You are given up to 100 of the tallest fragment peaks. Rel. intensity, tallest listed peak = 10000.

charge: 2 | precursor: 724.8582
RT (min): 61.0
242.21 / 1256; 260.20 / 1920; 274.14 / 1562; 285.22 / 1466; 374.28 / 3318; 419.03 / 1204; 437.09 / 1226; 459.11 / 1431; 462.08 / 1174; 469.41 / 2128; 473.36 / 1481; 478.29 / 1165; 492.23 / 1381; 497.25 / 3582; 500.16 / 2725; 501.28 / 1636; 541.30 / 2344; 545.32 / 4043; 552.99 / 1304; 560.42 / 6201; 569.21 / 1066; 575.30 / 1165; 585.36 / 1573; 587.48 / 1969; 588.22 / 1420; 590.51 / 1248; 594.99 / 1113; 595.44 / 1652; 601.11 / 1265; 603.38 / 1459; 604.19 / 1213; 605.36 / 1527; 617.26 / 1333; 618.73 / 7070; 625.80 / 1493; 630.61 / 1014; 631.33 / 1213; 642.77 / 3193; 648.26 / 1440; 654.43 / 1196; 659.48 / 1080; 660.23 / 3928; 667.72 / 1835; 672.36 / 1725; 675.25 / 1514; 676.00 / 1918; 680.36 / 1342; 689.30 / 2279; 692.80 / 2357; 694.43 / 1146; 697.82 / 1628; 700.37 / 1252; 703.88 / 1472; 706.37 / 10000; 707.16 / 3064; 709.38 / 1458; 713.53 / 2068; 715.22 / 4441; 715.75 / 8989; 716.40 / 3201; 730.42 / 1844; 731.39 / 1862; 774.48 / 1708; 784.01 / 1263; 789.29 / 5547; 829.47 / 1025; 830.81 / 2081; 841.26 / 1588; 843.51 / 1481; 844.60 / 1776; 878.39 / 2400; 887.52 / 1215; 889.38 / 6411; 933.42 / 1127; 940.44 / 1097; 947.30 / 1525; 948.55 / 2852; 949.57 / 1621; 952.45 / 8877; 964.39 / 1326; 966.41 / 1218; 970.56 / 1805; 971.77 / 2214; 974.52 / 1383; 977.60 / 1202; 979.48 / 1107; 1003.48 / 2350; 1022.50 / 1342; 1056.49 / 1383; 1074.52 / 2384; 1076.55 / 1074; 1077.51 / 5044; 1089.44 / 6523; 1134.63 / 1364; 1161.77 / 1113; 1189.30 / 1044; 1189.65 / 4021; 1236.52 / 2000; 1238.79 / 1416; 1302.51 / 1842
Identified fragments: 260.20 = y2, 560.42 = y5, 675.25 = y6, 789.29 = y7, 952.45 = y8, 1089.44 = y9, 545.32 = y9 2+, 1236.52 = y10, 618.73 = y10 2+, 497.25 = b4, 660.23 = b5, 774.48 = b6, 889.38 = b7, 1003.48 = b8, 1189.65 = b10, 1302.51 = b11, 242.21 = y2-H2O, 715.75 = precursor-H2O 2+
Ranked matches:
1) VLFHYNDNGELK - confident
Modifications: none
Elemental formula: C66H97N17O20
Precursor mass error: -5.3 ppm
Explained intensity: 35%
Bonds covered: 9 of 11
Taxon: Prymnesium parvum

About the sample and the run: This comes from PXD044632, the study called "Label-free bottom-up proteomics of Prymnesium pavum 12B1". Sample: Prymnesium parvum. Experimental condition: strain: 12B1; material: lyophilized cell pellet; extract: tryptic peptides (urea/SDS lysate). Protein digestion was performed with trypsin. Setup: Orbitrap Fusion, CID. MS2 resolution: low (0.5 m/z tolerance).